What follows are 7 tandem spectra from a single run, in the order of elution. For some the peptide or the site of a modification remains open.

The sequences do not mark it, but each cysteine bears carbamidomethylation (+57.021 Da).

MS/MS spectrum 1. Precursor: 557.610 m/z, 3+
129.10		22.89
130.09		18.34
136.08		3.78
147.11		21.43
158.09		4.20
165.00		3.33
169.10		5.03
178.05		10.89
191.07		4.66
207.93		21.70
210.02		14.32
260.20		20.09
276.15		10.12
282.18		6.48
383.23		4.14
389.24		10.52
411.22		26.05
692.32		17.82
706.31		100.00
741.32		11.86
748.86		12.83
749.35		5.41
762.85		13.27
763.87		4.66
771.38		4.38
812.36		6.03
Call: YREYEAAADRGEIK
Certainty: 90%
Monoisotopic mass: 1669.8060 Da
Share of listed intensity explained: 59%
Bond coverage: 5 of 13
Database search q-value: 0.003
Taxon: Amycolatopsis mediterranei
Explained peaks:
129.10		22.89 y1-H2O
130.09		18.34 y1-NH3
136.08		3.78 immonium Y
147.11		21.43 y1
158.09		4.20 unassigned
165.00		3.33 unassigned
169.10		5.03 unassigned
178.05		10.89 unassigned
191.07		4.66 unassigned
207.93		21.70 unassigned
210.02		14.32 unassigned
260.20		20.09 y2
276.15		10.12 unassigned
282.18		6.48 unassigned
383.23		4.14 unassigned
389.24		10.52 y3
411.22		26.05 unassigned
692.32		17.82 unassigned
706.31		100.00 b12++
741.32		11.86 b5
748.86		12.83 unassigned
749.35		5.41 unassigned
762.85		13.27 b13++
763.87		4.66 unassigned
771.38		4.38 unassigned
812.36		6.03 b6

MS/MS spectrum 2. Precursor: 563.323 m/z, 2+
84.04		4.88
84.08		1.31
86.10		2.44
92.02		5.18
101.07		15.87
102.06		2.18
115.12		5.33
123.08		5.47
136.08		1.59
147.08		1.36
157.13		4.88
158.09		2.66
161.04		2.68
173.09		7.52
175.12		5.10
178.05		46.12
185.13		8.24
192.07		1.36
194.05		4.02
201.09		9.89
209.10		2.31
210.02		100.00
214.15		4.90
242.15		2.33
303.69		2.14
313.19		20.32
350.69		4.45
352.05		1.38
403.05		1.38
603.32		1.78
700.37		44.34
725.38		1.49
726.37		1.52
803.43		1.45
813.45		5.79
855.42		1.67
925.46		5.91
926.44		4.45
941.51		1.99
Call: ALQIPGKQDR
Certainty: 99%
Monoisotopic mass: 1124.6302 Da
Share of listed intensity explained: 35%
Bond coverage: 5 of 9
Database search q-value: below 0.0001
Taxon: Amycolatopsis mediterranei
Explained peaks:
84.04		4.88 immonium Q-NH3
84.08		1.31 immonium K-NH3
86.10		2.44 immonium L/I
92.02		5.18 unassigned
101.07		15.87 immonium Q
102.06		2.18 unassigned
115.12		5.33 unassigned
123.08		5.47 unassigned
136.08		1.59 unassigned
147.08		1.36 unassigned
157.13		4.88 a2
158.09		2.66 unassigned
161.04		2.68 unassigned
173.09		7.52 unassigned
175.12		5.10 y1
178.05		46.12 unassigned
185.13		8.24 b2
192.07		1.36 unassigned
194.05		4.02 unassigned
201.09		9.89 unassigned
209.10		2.31 unassigned
210.02		100.00 unassigned
214.15		4.90 unassigned
242.15		2.33 unassigned
303.69		2.14 unassigned
313.19		20.32 b3
350.69		4.45 y6++
352.05		1.38 unassigned
403.05		1.38 unassigned
603.32		1.78 y5
700.37		44.34 y6
725.38		1.49 unassigned
726.37		1.52 unassigned
803.43		1.45 unassigned
813.45		5.79 y7
855.42		1.67 unassigned
925.46		5.91 unassigned
926.44		4.45 unassigned
941.51		1.99 y8

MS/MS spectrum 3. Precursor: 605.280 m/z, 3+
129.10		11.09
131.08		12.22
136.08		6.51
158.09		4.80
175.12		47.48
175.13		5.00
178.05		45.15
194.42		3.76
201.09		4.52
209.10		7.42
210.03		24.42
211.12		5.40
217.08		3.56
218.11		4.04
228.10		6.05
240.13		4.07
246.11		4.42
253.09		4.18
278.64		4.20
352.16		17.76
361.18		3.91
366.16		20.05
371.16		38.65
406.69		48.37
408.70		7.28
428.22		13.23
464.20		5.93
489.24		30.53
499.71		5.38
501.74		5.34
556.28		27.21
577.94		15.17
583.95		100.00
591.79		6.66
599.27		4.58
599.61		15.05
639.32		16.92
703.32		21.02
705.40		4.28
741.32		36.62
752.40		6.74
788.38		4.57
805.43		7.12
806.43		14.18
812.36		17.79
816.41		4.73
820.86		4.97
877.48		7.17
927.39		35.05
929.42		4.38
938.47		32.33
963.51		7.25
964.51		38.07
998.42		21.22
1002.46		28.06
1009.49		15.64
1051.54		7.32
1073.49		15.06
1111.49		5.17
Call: ARAEQM(+15.99)LADAHDQADR
Certainty: 99%
Monoisotopic mass: 1812.8173 Da
Share of listed intensity explained: 69%
Bond coverage: 10 of 15
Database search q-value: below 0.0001
Taxon: Amycolatopsis mediterranei
Explained peaks:
129.10		11.09 unassigned
131.08		12.22 unassigned
136.08		6.51 unassigned
158.09		4.80 y1-NH3
175.12		47.48 y1
175.13		5.00 unassigned
178.05		45.15 unassigned
194.42		3.76 unassigned
201.09		4.52 internal AE
209.10		7.42 internal AH
210.03		24.42 unassigned
211.12		5.40 b2-NH3
217.08		3.56 unassigned
218.11		4.04 unassigned
228.10		6.05 unassigned
240.13		4.07 unassigned
246.11		4.42 unassigned
253.09		4.18 internal HD
278.64		4.20 b5++
352.16		17.76 b6++
361.18		3.91 y3
366.16		20.05 unassigned
371.16		38.65 y6++
406.69		48.37 y7++
408.70		7.28 b7++
428.22		13.23 b4
464.20		5.93 y8++
489.24		30.53 y4
499.71		5.38 y9++
501.74		5.34 b9++
556.28		27.21 b5
577.94		15.17 unassigned
583.95		100.00 precursor-CH4SO+++
591.79		6.66 unassigned
599.27		4.58 precursor-H2O+++
599.61		15.05 precursor-NH3+++
639.32		16.92 b6-CH4SO
703.32		21.02 b6
705.40		4.28 unassigned
741.32		36.62 y6
752.40		6.74 b7-CH4SO
788.38		4.57 unassigned
805.43		7.12 unassigned
806.43		14.18 unassigned
812.36		17.79 y7
816.41		4.73 b7
820.86		4.97 unassigned
877.48		7.17 unassigned
927.39		35.05 y8
929.42		4.38 unassigned
938.47		32.33 b9-CH4SO
963.51		7.25 unassigned
964.51		38.07 unassigned
998.42		21.22 y9
1002.46		28.06 b9
1009.49		15.64 unassigned
1051.54		7.32 unassigned
1073.49		15.06 b10
1111.49		5.17 y10

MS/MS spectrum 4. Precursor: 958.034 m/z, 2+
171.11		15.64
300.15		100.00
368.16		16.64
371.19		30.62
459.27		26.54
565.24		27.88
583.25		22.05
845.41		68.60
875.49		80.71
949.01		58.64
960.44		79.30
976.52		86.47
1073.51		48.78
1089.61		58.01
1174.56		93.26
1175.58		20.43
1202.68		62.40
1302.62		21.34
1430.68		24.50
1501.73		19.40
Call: QQGANTILITPSSSTGVLK
Certainty: 60%
Explained peaks:
171.11		15.64 unassigned
300.15		100.00 unassigned
368.16		16.64 b4-NH3
371.19		30.62 unassigned
459.27		26.54 unassigned
565.24		27.88 unassigned
583.25		22.05 b6-NH3
845.41		68.60 unassigned
875.49		80.71 y9
949.01		58.64 precursor-H2O++
960.44		79.30 unassigned
976.52		86.47 y10
1073.51		48.78 unassigned
1089.61		58.01 y11
1174.56		93.26 unassigned
1175.58		20.43 unassigned
1202.68		62.40 y12
1302.62		21.34 unassigned
1430.68		24.50 unassigned
1501.73		19.40 unassigned
Likely interfering peptide: IGELAQQTLDGAEEGVQR, 2+, precursor 957.48. Ions: b2 (171.11), b3 (300.15), y4 (459.27), y8 (845.41), y9 (960.44), y11 (1174.56), y12 (1302.62), y13 (1430.68), y14 (1501.73)

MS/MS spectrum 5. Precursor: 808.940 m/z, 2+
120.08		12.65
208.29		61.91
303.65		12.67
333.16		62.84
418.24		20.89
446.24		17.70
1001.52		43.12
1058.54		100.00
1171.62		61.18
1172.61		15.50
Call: FANIIGPETDTVLAR
Certainty: 90%
Monoisotopic mass: 1615.8570 Da
Share of listed intensity explained: 78%
Bond coverage: 4 of 14
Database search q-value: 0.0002
Taxon: Amycolatopsis mediterranei
Explained peaks:
120.08		12.65 immonium F
208.29		61.91 unassigned
303.65		12.67 unassigned
333.16		62.84 b3
418.24		20.89 a4
446.24		17.70 b4
1001.52		43.12 y9
1058.54		100.00 y10
1171.62		61.18 y11
1172.61		15.50 unassigned

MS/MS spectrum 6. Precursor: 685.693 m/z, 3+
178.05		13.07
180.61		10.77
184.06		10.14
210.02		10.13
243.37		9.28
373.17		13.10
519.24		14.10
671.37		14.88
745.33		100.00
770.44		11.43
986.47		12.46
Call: EFAPIIVVAEGALPEGGEEK
Certainty: 90%
Monoisotopic mass: 2054.0572 Da
Share of listed intensity explained: 76%
Bond coverage: 5 of 19
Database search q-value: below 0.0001
Taxon: Amycolatopsis mediterranei
Explained peaks:
178.05		13.07 unassigned
180.61		10.77 unassigned
184.06		10.14 unassigned
210.02		10.13 unassigned
243.37		9.28 unassigned
373.17		13.10 y7++
519.24		14.10 y5
671.37		14.88 b6
745.33		100.00 y7
770.44		11.43 b7
986.47		12.46 y10

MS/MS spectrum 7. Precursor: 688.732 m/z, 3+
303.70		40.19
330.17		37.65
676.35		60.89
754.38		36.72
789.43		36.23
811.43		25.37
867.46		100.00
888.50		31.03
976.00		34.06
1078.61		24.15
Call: FAEHAVVLPLVVISELEAK
Certainty: 90%
Monoisotopic mass: 2063.1667 Da
Share of listed intensity explained: 71%
Bond coverage: 5 of 18
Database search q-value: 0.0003
Taxon: Amycolatopsis mediterranei
Explained peaks:
303.70		40.19 unassigned
330.17		37.65 y3-NH3
676.35		60.89 y6
754.38		36.72 b7
789.43		36.23 y7
811.43		25.37 unassigned
867.46		100.00 b8
888.50		31.03 y8
976.00		34.06 unassigned
1078.61		24.15 unassigned

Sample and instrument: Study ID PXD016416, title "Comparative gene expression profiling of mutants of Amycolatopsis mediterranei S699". Biological source: Amycolatopsis mediterranei S699. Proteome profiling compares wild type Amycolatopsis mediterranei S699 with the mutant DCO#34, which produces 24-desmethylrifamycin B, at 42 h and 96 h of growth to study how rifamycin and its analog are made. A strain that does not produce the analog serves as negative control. The sample: material: cells. The digesting enzyme was trypsin. These spectra were measured on Q Exactive.